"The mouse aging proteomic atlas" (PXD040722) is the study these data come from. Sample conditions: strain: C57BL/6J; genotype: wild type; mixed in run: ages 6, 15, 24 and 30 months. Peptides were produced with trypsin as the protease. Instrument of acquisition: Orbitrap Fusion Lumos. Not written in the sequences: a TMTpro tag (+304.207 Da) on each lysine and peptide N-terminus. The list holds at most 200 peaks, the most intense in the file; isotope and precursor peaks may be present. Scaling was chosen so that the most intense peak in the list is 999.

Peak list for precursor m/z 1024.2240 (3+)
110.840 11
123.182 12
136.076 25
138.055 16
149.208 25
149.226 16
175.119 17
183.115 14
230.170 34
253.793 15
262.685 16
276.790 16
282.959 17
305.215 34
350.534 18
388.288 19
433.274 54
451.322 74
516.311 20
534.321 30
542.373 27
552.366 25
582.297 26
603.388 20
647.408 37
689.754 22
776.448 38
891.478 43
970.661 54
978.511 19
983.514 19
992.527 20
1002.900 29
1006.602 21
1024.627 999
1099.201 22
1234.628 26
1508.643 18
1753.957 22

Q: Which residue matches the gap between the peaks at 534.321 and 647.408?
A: Gap of 113.087 observed, consistent with residue mass 113.084 for leucine or isoleucine (L/I).

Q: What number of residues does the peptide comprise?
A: Its length is 19 residues.

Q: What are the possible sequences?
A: QTIEN(deam)SQGAYQEAFDISKK (prob. 0.99)

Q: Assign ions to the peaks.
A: 136.08 imm Y | 305.22 intact tag | 433.27 b1 | 451.32 y1 | 516.31 b2-H2O | 534.32 b2 | 542.37 y4(2+) | 647.41 b3 | 776.45 b4 | 891.48 b5 | 970.66 y3 | 978.51 b6 | 1234.63 b9

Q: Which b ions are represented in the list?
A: b1, b2, b3, b4, b5, b6 and b9.